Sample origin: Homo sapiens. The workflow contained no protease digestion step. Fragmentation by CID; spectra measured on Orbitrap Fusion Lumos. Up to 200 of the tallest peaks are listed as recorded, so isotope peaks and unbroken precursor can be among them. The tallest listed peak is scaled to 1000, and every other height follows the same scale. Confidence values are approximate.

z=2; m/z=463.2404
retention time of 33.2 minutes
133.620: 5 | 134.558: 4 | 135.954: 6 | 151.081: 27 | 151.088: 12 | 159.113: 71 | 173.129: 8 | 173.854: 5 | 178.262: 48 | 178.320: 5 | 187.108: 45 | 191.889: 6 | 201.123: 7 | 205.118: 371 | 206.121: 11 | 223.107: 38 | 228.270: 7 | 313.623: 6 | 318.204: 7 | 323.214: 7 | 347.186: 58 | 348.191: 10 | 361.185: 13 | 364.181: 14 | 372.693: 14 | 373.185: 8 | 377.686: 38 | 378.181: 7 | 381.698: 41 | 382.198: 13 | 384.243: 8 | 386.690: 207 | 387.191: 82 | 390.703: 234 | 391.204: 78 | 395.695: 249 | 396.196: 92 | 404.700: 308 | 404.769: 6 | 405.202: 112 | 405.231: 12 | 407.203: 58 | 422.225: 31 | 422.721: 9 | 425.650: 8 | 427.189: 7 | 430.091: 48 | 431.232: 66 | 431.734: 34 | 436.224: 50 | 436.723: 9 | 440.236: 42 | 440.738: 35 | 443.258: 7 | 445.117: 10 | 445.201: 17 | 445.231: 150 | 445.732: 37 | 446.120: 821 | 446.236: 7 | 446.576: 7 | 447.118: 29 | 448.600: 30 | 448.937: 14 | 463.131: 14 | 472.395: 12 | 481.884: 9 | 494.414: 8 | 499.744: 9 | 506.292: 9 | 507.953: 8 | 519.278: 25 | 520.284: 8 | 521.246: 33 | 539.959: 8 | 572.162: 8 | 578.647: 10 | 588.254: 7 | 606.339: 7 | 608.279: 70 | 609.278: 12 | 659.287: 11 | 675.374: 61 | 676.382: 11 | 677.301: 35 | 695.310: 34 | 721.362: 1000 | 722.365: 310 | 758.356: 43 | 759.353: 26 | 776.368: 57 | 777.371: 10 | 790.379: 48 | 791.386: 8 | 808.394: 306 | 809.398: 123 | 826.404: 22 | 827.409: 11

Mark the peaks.
y2 205.118
y3 318.204
y4 405.231
y6 519.278
y7 675.374
b3 407.203
b5 521.246
b6 608.279
b7 721.362
b7++ 361.185
b8 808.394
b8++ 404.700
y2-H2O 187.108
b8-H2O 790.379
b8-H2O++ 395.695
a2 223.107
internal SI-CO 173.129
internal SI 201.123
y2 iso1 206.121
b8-H2O++ iso1 396.196
b8++ iso1 405.202
y6 iso1 520.284
b6 iso1 609.278
y7 iso1 676.382
b7 iso1 722.365
b8-H2O iso1 791.386
b8 iso1 809.398

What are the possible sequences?
1. SYRGGSISV (0.99)

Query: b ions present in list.
b3, b5, b6, b7 and b8.